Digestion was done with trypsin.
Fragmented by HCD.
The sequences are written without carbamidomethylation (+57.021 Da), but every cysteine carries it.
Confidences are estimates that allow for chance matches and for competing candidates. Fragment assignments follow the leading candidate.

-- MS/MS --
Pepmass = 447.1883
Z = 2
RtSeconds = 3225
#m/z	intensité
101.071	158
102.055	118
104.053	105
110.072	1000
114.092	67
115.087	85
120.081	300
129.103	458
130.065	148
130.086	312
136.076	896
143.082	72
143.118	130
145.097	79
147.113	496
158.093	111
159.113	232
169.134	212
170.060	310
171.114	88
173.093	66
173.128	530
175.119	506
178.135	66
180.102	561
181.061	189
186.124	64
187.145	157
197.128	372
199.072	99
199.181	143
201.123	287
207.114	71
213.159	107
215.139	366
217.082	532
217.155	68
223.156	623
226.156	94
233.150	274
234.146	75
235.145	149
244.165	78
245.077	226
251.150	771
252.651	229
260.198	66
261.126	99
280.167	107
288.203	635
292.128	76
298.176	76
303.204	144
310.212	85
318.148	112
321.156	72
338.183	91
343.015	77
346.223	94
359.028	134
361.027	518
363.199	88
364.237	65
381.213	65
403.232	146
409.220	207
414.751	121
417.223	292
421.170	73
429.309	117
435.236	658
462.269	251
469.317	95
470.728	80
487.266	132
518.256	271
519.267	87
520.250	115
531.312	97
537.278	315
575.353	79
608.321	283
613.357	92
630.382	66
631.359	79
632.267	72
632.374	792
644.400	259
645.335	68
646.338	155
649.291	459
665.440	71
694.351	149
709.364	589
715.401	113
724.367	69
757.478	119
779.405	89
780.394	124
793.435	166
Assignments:
- y1, 175.119
- y2, 288.203
- y3, 403.232
- y4, 518.256
- y5, 649.291
- b2, 245.077
- y1-NH3, 158.093
- y5-NH3, 632.267
- a2, 217.082
- imm. E, 102.055
- imm. M, 104.053
Possible identities: {"DEMDDLR": "90%"}
Modifications: none
Mass error: +2.7 ppm
Explained intensity: 15%
Cleavages seen: 5 of 6
Neutral mass: 892.362 Da
Residues the ladder does not order: D1-E2
Likely also present: HIIIDGVK (2+, m/z 447.77): y1 147.113, b2 251.150, y3 303.204, b3 364.237, y5 531.312, y6 644.400, y7 757.478